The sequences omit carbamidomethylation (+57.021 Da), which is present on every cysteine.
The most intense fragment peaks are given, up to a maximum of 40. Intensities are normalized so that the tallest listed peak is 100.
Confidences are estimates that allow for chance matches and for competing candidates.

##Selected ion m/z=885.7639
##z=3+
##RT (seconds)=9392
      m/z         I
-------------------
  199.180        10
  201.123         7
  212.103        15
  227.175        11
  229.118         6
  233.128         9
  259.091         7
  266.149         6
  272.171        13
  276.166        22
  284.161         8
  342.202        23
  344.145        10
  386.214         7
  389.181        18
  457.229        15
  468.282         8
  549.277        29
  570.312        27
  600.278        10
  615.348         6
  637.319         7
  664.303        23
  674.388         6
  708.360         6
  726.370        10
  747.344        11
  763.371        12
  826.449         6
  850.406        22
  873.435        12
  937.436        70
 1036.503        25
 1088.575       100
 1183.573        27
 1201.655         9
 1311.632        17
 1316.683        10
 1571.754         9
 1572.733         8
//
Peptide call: EEPVSLAFPNPYQFVSSVDYNPR
Probability correct: 99%
Modified residues: none; Theoretical neutral mass: 2654.2653 Da; Error: +1.7 ppm; Intensity explained: 59%; Backbone bonds with an ion: 14 of 22; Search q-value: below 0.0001; From protein: Adhesion G protein-coupled receptor L1 (Adgrl1, Q80TR1); Taxon: Mus musculus; Order not shown by the fragments: P3-A7, P9-N10, P11-Y12, P22-R23
Annotated peaks:
| m/z | ion |
|---|---|
| 201.123 | internal SL |
| 212.103 | internal PN |
| 259.091 | b2 |
| 266.149 | internal PVS-H2O |
| 272.171 | y2 |
| 284.161 | internal PVS |
| 386.214 | y3 |
| 389.181 | internal PYQ |
| 468.282 | internal PVSLA |
| 549.277 | y4 |
| 600.278 | internal PNPYQ |
| 615.348 | internal PVSLAF |
| 637.319 | b6-H2O |
| 664.303 | y5 |
| 708.360 | b7-H2O |
| 726.370 | b7 |
| 747.344 | internal PNPYQF |
| 763.371 | y6 |
| 850.406 | y7 |
| 873.435 | b8 |
| 937.436 | y8 |
| 1036.503 | y9 |
| 1183.573 | y10 |
| 1311.632 | y11 |
| 1571.754 | y13 |

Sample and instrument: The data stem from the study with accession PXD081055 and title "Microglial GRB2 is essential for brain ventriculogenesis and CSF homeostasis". The sample comes from Mus musculus. Experimental condition: material: whole brain; genotype: microglia-specific Grb2 knockout (Cx3cr1-Cre Grb2 fl/fl); health: hydrocephalus. enzyme=trypsin. Instrument = Q Exactive Plus; fragmentation = HCD.